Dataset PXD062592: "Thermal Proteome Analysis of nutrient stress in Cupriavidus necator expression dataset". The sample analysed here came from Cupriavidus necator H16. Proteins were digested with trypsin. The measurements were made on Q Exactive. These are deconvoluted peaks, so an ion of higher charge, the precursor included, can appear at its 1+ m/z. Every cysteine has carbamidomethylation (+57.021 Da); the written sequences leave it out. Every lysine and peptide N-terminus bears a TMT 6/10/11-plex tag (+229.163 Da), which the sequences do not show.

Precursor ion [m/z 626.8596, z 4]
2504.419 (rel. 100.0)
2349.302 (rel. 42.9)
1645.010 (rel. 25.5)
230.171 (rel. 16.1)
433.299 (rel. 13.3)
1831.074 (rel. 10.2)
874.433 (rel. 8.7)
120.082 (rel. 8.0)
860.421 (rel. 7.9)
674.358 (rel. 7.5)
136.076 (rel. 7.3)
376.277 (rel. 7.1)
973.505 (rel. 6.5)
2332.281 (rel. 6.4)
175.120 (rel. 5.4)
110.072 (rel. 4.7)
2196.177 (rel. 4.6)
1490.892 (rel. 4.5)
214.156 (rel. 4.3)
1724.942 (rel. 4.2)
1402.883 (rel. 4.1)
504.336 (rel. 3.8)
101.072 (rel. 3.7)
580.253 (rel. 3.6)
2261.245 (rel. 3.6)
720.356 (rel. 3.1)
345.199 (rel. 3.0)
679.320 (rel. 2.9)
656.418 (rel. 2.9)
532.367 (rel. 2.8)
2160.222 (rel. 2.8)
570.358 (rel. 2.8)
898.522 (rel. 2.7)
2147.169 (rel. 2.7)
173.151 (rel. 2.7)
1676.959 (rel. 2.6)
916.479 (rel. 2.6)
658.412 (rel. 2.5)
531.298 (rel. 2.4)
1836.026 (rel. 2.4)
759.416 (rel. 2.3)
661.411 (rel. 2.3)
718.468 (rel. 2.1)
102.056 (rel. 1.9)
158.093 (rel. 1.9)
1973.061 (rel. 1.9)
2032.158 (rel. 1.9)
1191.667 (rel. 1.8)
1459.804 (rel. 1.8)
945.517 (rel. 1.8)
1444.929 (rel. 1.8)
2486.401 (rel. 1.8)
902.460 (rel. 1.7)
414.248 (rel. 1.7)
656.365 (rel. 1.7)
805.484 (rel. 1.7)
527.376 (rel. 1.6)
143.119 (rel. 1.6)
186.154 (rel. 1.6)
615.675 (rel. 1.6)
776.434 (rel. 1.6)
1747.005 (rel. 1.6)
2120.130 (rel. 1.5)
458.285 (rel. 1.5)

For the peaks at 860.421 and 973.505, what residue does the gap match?
gap=113.084; residue=leucine or isoleucine (L/I); residue mass=113.084

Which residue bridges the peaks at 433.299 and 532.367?
They sit 99.068 apart, and that matches valine (V) (residue mass 99.068).

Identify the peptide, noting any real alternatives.
DLTDADLEKLRDEVGK
Confidence: 99%

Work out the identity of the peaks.
- 102.056: Imm-E
- 230.171: whole tag
- 345.199: b(1)
- 376.277: y(1)
- 433.299: y(2)
- 458.285: b(2)
- 532.367: y(3)
- 661.411: y(4)
- 674.358: b(4)
- 759.416: y(5)-NH3
- 776.434: y(5)
- 860.421: b(6)
- 945.517: a(7)
- 973.505: b(7)
- 1402.883: y(8)
- 1459.804: b(9)
- 1645.010: y(10)
- 1831.074: y(12)
- 1973.061: b(13)
- 2160.222: y(15)
- 2504.419: prec